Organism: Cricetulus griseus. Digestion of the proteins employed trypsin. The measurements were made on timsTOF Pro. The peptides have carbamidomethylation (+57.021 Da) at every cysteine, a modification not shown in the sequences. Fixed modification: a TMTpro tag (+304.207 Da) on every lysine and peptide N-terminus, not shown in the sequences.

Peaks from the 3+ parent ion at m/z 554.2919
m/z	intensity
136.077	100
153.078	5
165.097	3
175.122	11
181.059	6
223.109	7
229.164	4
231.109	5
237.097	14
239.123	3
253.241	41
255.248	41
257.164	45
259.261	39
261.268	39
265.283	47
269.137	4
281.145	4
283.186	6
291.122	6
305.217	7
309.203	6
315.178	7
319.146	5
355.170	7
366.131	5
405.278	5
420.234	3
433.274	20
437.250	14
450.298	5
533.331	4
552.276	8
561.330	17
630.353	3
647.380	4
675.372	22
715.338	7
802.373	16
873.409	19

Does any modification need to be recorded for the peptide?
No modification to report.

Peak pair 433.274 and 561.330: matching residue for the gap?
The spacing comes out at 128.056. That corresponds to glutamine (Q), residue mass 128.059.

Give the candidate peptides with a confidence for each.
QQNLASYDYVR - 99%

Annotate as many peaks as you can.
136.077: imm Y | 257.164: y2-NH3 | 366.131: int. SYD | 405.278: a1 | 433.274: b1 | 437.250: y3 | 533.331: a2 | 552.276: y4 | 561.330: b2 | 647.380: a3 | 675.372: b3 | 715.338: y5 | 802.373: y6 | 873.409: y7

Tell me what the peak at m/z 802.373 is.
m/z: 802.373 | Ion: y6 | Description: the last 6 residues (SYDYVR), charge 1+

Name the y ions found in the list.
y3, y4, y5, y6 and y7.